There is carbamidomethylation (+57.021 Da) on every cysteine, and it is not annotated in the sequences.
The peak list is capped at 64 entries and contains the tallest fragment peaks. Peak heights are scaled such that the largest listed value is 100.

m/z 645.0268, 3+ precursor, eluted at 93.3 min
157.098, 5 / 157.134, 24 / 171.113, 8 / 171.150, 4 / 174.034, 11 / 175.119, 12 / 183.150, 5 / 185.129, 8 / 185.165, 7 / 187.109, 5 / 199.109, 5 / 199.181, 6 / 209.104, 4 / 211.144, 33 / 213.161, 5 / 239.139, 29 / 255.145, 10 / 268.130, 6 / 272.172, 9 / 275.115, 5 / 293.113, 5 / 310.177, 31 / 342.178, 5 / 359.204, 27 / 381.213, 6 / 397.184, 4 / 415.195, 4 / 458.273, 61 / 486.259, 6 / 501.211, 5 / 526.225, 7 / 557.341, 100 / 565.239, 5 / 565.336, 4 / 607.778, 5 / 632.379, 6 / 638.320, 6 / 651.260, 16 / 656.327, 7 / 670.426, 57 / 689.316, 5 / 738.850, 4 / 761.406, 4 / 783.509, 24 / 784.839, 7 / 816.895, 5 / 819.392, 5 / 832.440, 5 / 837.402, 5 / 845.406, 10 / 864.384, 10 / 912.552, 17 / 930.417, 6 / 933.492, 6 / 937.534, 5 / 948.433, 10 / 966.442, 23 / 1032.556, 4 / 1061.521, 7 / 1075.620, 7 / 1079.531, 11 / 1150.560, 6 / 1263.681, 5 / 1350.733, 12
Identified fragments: 157.134 -> a2, 171.113 -> internal-PT-CO, 175.119 -> y1, 183.150 -> internal-LP-CO, 185.129 -> b2, 185.165 -> internal-IV-CO, 187.109 -> internal-VS, 199.109 -> internal-PT, 211.144 -> internal-LP, 213.161 -> internal-IV, 255.145 -> y2-NH3, 272.172 -> y2, 293.113 -> internal-YE, 342.178 -> y3-NH3, 359.204 -> y3, 458.273 -> y4, 486.259 -> internal-PTSIS, 557.341 -> y5, 565.336 -> b6-H2O, 670.426 -> y6, 783.509 -> y7, 912.552 -> y8, 1075.620 -> y9, 1150.560 -> b11, 1350.733 -> y12
Call: ALPTSISSTYELIVVSPR
Confidence: firm, 99%
Lower-ranked matches: nothing close
Modified residues: none; Monoisotopic mass: 1932.0568 Da; Cleavages seen: 11 of 17; Precursor neutral mass: 1932.059 Da

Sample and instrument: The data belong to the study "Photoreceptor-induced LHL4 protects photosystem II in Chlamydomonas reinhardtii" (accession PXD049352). Taxon: Chlamydomonas reinhardtii. Protease for the digest: trypsin. The mass spectrometer used for acquisition was Orbitrap Exploris 480.